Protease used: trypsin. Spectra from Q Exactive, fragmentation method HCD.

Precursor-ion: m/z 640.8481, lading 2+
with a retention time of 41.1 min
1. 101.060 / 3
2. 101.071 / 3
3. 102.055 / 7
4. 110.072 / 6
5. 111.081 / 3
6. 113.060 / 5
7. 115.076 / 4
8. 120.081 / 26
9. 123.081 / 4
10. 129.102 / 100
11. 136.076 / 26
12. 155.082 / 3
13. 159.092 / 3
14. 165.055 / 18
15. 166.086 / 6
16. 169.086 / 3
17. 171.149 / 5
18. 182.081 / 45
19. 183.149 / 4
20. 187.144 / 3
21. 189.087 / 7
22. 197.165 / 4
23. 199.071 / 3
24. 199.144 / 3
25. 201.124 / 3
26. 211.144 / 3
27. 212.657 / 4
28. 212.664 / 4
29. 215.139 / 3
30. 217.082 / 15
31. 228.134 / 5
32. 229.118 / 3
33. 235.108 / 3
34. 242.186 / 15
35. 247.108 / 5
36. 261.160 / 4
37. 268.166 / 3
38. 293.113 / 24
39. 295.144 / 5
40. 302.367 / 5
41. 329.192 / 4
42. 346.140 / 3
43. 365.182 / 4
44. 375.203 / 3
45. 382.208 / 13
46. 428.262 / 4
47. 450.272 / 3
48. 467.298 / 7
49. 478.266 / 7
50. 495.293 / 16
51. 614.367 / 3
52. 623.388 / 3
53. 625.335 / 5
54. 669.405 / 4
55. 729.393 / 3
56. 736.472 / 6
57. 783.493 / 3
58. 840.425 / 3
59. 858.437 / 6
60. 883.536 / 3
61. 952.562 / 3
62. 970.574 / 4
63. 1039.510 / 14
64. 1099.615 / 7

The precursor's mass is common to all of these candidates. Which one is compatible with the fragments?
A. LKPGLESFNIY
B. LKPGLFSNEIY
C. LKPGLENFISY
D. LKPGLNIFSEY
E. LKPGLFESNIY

D (LKPGLNIFSEY). b and y ions matched to peaks: 4 for A, 4 for B, 4 for C, 8 for D and 4 for E.

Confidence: 99%
Fragment assignments: 102.055 -> imm. E; 120.081 -> imm. F; 136.076 -> imm. Y; 182.081 -> y1; 242.186 -> b2; 268.166 -> int. PGL; 293.113 -> y2-H2O; 375.203 -> int. NIF; 382.208 -> int. PGLN; 495.293 -> int. PGLNI; 623.388 -> b6; 736.472 -> b7; 883.536 -> b8; 952.562 -> b9-H2O; 970.574 -> b9; 1039.510 -> y9; 1099.615 -> b10